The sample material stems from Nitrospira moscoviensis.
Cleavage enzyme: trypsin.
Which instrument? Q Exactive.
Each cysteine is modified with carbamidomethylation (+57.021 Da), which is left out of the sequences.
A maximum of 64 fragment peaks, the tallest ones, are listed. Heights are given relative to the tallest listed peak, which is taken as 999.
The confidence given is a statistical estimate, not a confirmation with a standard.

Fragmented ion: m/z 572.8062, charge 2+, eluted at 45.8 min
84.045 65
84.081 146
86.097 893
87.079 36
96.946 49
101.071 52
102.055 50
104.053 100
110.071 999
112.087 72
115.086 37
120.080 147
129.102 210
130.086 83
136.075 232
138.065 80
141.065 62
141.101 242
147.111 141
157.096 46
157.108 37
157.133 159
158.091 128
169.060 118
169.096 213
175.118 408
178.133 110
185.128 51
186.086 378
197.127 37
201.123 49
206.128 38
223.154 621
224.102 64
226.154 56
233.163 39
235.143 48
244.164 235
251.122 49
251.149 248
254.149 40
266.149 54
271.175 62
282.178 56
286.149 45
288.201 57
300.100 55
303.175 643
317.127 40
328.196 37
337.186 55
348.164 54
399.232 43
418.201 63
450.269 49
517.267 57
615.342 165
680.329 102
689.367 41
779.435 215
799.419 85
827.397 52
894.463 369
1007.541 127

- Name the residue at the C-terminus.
  That is arginine (R).

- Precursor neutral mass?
  A neutral mass of 1143.598 Da follows from (m/z − 1.00728) × 2.

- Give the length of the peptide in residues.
  Peptide length = 10 residues.

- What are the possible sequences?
  1. HIDGYASLLR	very high, 99%

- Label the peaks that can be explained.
  - 86.097: Imm-L/I
- 110.071: Imm-H
- 112.087: Imm-R-NH3
- 136.075: Imm-Y
- 157.108: y1-H2O+
- 158.091: y1-NH3+
- 175.118: y1+
- 201.123: internal SL
- 223.154: a2+
- 251.149: b2+
- 271.175: y2-NH3+
- 288.201: y2+
- 348.164: b3-H2O+
- 779.435: y7+
- 894.463: y8+
- 1007.541: y9+

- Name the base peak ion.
  m/z: 110.071 | Ion: Imm-H | Description: the immonium ion of histidine

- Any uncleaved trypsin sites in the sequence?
  Count: 0.

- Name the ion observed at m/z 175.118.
  At m/z 175.118 the ion is y1+, which denotes the last residue (R), charge 1+.